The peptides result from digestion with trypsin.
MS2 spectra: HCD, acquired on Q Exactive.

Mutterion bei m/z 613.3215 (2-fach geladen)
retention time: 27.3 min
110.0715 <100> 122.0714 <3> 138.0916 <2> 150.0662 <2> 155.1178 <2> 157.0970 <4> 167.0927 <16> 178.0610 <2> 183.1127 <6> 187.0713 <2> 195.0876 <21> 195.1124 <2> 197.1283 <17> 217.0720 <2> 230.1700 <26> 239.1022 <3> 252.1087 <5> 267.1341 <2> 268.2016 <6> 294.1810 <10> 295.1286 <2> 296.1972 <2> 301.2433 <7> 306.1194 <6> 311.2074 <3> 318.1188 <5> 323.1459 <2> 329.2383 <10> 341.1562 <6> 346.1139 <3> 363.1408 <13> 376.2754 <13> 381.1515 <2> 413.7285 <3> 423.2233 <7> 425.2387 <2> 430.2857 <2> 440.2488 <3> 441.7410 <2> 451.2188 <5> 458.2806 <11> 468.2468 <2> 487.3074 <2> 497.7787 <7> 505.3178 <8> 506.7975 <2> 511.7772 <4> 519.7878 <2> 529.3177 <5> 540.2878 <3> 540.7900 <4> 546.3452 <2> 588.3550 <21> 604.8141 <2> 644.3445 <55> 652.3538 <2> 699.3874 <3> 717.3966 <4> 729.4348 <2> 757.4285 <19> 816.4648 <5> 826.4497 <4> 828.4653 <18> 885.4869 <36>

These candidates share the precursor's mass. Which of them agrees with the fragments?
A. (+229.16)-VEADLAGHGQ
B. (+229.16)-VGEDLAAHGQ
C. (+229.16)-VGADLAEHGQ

(+229.16)-VEADLAGHGQ (A). A count of matched b and y ions gives 10 for A, 5 for B and 5 for C.

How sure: fairly high
Lower-ranked matches: (+229.16)-VEADIAGHGQ - very low
Fragment matches, taking the likeliest candidate:
110.0715: imm. H
167.0927: internal GH-CO
187.0713: y2-NH3
195.0876: internal GH
230.1700: whole tag
252.1087: internal GHG
301.2433: a1
323.1459: y3-H2O
329.2383: b1
341.1562: y3
381.1515: y4-NH3
430.2857: a2
458.2806: b2
511.7772: b8^2
529.3177: b3
540.2878: b9^2
540.7900: b9^2 iso1
604.8141: prec-NH3^2
644.3445: b4
729.4348: a5
757.4285: b5
828.4653: b6
885.4869: b7